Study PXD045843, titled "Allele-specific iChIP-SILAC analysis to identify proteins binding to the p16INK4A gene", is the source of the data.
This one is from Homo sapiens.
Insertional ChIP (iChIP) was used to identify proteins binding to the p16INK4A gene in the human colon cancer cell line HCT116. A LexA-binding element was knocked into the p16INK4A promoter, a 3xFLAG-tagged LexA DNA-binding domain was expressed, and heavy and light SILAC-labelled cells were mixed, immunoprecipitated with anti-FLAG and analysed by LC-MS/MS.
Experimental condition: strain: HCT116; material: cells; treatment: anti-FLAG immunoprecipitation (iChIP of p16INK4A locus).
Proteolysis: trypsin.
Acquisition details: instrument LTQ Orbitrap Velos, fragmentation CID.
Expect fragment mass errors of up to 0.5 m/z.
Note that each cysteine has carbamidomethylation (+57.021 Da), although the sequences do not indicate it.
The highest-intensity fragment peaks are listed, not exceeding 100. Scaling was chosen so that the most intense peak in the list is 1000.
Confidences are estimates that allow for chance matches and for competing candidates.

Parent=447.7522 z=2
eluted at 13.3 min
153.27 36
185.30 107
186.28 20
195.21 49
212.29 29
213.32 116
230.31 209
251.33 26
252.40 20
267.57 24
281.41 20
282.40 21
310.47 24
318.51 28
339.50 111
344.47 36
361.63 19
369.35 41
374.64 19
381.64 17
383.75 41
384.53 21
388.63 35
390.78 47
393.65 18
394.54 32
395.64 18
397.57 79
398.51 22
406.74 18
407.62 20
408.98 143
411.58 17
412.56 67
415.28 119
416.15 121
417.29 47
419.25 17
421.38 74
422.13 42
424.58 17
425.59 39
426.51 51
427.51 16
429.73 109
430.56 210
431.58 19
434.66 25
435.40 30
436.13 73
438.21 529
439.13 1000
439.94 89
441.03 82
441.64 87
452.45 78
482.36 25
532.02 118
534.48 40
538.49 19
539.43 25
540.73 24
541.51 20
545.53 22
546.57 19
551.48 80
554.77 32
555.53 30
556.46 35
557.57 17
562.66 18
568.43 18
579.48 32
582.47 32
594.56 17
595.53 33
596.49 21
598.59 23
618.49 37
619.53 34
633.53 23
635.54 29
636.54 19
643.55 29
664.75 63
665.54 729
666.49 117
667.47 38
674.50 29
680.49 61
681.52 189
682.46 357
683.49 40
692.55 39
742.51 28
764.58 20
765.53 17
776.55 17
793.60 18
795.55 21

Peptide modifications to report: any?
Yes (a heavy SILAC label on K8).

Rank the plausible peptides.
TQNVLGEK(+6)
Assignment confidence: high, 99%
Close rivals: -

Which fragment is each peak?
153.27 -> y1; 282.40 -> y2; 339.50 -> y3; 452.45 -> y4; 551.48 -> y5; 665.54 -> y6; 230.31 -> b2; 556.46 -> b5; 742.51 -> b7; 435.40 -> y4-17; 534.48 -> y5-17; 212.29 -> b2-18; 213.32 -> b2-17; 539.43 -> b5-17; 595.53 -> b6-18; 439.13 -> prec-18(2+); 557.57 -> b5 13C; 666.49 -> y6 13C

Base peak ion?
Ion prec-18(2+) is the peak at m/z 439.13: the whole peptide after loss of water.

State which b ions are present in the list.
b2, b5 and b7.

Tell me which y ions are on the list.
y1, y2, y3, y4, y5 and y6.

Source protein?
Small ribosomal subunit protein uS3 (RPS3, P23396), residues 55 to 62.